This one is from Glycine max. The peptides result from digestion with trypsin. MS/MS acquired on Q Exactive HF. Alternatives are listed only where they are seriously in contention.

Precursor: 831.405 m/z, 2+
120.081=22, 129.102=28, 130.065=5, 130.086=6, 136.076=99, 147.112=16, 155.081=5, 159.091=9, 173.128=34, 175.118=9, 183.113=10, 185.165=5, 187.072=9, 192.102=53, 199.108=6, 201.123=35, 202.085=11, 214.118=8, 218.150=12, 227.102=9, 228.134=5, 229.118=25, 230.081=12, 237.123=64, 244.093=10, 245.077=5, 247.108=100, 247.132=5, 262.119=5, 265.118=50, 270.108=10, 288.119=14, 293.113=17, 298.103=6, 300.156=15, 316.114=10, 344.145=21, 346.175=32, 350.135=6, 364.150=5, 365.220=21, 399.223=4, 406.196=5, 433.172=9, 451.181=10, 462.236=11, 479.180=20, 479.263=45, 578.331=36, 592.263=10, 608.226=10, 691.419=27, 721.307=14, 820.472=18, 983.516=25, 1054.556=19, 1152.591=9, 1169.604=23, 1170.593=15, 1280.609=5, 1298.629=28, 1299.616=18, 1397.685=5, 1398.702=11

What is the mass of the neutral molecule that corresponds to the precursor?
Result 1660.795 Da; calc: (m/z − 1.00728) × 2.

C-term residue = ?
K (lysine).

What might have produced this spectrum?
* YTVEDAYEIVNFAK	firm

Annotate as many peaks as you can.
120.081 -> imm. F, 129.102 -> y1-H2O, 130.086 -> y1-NH3, 136.076 -> imm. Y, 147.112 -> y1, 187.072 -> int. DA, 201.123 -> y2-NH3, 214.118 -> int. VN, 218.150 -> y2, 229.118 -> int. VE, 237.123 -> a2, 245.077 -> int. ED, 247.108 -> b2-H2O, 262.119 -> int. NF, 265.118 -> b2, 293.113 -> int. YE, 298.103 -> int. EDA-H2O, 316.114 -> int. EDA, 344.145 -> int. VED, 346.175 -> b3-H2O, 350.135 -> int. DAY, 364.150 -> int. AYE, 365.220 -> y3, 406.196 -> int. YEI, 462.236 -> y4-NH3, 479.180 -> int. EDAY, 479.263 -> y4, 578.331 -> y5, 691.419 -> y6, 820.472 -> y7, 983.516 -> y8, 1054.556 -> y9, 1169.604 -> y10, 1280.609 -> y11-H2O, 1298.629 -> y11, 1397.685 -> y12